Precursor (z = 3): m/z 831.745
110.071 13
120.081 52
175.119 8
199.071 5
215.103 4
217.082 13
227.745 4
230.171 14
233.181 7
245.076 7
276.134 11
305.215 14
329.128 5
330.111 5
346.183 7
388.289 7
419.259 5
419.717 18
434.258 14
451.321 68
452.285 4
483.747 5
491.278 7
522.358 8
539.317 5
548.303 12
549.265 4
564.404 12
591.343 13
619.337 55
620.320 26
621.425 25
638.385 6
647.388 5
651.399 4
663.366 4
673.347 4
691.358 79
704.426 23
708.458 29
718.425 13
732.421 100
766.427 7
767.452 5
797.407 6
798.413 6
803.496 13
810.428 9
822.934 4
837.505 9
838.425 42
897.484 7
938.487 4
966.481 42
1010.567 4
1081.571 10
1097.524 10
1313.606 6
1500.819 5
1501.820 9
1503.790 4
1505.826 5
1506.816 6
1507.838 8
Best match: (+304.21)-GEEAFQMSEVDEESGLK(+304.21)
Match confidence: highly likely
Formula: C94[13C]14H171N21[15N]4O39S
Calculated monoisotopic mass: 2492.2238 Da
Explained intensity: 52%
Species: Homo sapiens
Order taken from the database: G1-E2, S8-E9, D11-E12
Labelled peaks: 120.081 = Imm-F | 199.071 = internal SE-H2O | 215.103 = internal VD | 217.082 = internal SE | 245.076 = internal DE | 276.134 = internal FQ | 305.215 = whole tag | 451.321 = y(1) | 491.278 = b(2) | 564.404 = y(2) | 620.320 = b(3) | 621.425 = y(3) | 663.366 = a(4) | 673.347 = b(4)-H2O | 691.358 = b(4) | 708.458 = y(4) | 810.428 = a(5) | 837.505 = y(5) | 838.425 = b(5) | 938.487 = a(6) | 966.481 = b(6) | 1081.571 = y(7) | 1097.524 = b(7) | 1313.606 = b(9)

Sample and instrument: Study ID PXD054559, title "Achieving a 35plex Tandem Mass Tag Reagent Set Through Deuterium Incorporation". The material is from Homo sapiens. Sample conditions: material: cells. Digestion: trypsin. The experiment used HCD for fragmentation.